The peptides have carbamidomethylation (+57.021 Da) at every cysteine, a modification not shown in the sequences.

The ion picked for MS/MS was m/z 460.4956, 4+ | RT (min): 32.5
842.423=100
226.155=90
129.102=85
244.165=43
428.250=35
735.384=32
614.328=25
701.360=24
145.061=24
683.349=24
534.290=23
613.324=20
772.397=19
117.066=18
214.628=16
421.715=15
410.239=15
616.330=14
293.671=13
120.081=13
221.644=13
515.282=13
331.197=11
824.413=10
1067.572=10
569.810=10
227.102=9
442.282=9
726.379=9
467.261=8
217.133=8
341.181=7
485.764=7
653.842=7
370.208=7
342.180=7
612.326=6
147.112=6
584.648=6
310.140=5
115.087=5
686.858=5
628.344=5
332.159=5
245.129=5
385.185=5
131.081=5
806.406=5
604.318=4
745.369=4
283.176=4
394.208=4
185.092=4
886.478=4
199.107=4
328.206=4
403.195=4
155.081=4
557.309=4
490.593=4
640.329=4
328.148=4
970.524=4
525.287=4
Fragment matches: a2 117.066, immonium F 120.081, y1-H2O 129.102, b2 145.061, y1 147.112, GP internal 155.081, SP internal 185.092, PQ(deam)-CO internal 199.107, y4^2+ 214.628, PF-CO internal 217.133, y2-H2O 226.155, PQ(deam) internal 227.102, y2 244.165, PF internal 245.129, GPK internal 283.176, PQ(deam)T-H2O internal 310.140, PQ(deam)T internal 328.148, y3 331.197, PFS internal 332.159, b7-H2O^2+ 342.180, b4 370.208, PFSA internal 403.195, y4-H2O 410.239, y8^2+ 421.715, y4 428.250, b5 467.261, y9^2+ 485.764, y14^3+ 490.593, y5 515.282, y10-H2O^2+ 525.287, y10^2+ 534.290, PKPFS internal 557.309, y11^2+ 569.810, y17^3+ 584.648, y12-H2O^2+ 604.318, b12^2+ 612.326, y12^2+ 613.324, b6 614.328, y6 616.330, PKPFSA internal 628.344, PKPQ(deam)TS internal 640.329, b13-H2O^2+ 653.842, b7-H2O 683.349, y13^2+ 686.858, b7 701.360, y14-H2O^2+ 726.379, y14^2+ 735.384, y7 745.369, b8 772.397, y8-H2O 824.413, y8 842.423, y9 970.524, y10 1067.572
Potential peptides:
- SGPKPFSAPKPQ(deam)TSPSPK, 99%
Mods: deamidation on Q12
Precursor mass error: -2.2 ppm
Intensity explained: 92%
Protein match: Adenylyl cyclase-associated protein 1 (CAP1, Q01518)
Residues: 295-312
Species: Homo sapiens
Observed mass: 1837.953 Da

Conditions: The analysed material came from Homo sapiens. Proteins were cut into peptides with trypsin. The data were collected using HCD fragmentation.